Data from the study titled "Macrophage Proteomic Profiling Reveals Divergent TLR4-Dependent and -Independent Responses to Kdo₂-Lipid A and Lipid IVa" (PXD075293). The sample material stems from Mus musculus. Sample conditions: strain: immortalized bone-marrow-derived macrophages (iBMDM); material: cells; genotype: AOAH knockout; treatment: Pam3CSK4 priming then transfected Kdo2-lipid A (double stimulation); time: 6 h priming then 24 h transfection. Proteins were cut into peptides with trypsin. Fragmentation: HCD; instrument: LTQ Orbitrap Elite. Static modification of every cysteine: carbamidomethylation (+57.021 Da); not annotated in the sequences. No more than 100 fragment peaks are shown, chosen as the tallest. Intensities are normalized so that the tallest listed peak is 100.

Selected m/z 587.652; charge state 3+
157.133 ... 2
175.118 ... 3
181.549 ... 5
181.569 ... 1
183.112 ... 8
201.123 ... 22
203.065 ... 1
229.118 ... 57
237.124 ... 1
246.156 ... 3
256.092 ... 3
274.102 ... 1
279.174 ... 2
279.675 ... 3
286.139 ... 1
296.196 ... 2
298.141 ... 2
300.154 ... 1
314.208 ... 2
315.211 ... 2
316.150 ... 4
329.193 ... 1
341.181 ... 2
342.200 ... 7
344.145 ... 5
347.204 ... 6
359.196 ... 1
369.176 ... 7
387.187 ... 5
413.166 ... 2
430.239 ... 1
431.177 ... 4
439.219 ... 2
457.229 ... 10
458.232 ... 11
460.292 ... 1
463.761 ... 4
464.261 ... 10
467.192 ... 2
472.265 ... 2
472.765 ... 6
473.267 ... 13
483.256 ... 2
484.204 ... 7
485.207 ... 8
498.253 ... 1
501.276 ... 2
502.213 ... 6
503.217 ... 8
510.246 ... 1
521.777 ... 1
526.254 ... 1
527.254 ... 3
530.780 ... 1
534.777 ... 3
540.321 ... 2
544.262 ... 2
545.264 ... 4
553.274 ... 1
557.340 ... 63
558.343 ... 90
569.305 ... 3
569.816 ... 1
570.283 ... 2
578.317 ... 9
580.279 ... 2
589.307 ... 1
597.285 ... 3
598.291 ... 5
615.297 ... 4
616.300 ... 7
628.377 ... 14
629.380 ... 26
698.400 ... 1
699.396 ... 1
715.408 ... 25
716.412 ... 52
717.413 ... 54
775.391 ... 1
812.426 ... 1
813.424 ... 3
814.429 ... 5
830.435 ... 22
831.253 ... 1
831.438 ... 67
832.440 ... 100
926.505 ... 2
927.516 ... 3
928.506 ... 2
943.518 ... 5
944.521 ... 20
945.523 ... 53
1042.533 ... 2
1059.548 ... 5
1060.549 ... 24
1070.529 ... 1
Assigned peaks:
mz,ion
175.118,y1 +R
246.156,y2 +A
347.204,y3 +T
460.292,y4 +L
557.340,y5 +P
279.174,y5²⁺
628.377,y6 +A
1060.549,y10
530.780,y10²⁺
329.193,y3-H2O
521.777,y10-H2O²⁺
Peptide: RLHFFMPGFAPLTAR (firm, 99%)
Modifications: none | Calculated monoisotopic mass: 1759.9345 Da | Explained intensity: 13% | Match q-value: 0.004 | Observed mass: 1759.934 Da | Termini: one end was not made by the enzyme | Stretches of unproven order: R1-F5, M6-F9